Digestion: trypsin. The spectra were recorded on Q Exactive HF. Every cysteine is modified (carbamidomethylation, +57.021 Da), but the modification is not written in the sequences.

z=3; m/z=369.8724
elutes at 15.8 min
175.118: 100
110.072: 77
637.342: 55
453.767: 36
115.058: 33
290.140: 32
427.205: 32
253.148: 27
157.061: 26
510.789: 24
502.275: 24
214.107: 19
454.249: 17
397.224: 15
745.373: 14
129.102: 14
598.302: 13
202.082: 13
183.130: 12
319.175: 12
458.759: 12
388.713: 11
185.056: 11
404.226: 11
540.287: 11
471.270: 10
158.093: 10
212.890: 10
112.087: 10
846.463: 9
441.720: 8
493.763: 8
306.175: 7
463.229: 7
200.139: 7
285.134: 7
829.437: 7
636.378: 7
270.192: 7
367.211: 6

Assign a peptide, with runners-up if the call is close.
SNIRPLHDR - 0.99

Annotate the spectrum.
- y1, 175.118
- y3, 427.205
- y3(2+), 214.107
- y4, 540.287
- y5, 637.342
- y5(2+), 319.175
- y6(2+), 397.224
- y7(2+), 453.767
- y8(2+), 510.789
- b2, 202.082
- b4, 471.270
- y1-NH3, 158.093
- y6-NH3(2+), 388.713
- y8-NH3(2+), 502.275
- b2-NH3, 185.056
- int IR, 270.192
- int PLHD, 463.229
- Imm-H, 110.072
- Imm-R-NH3, 112.087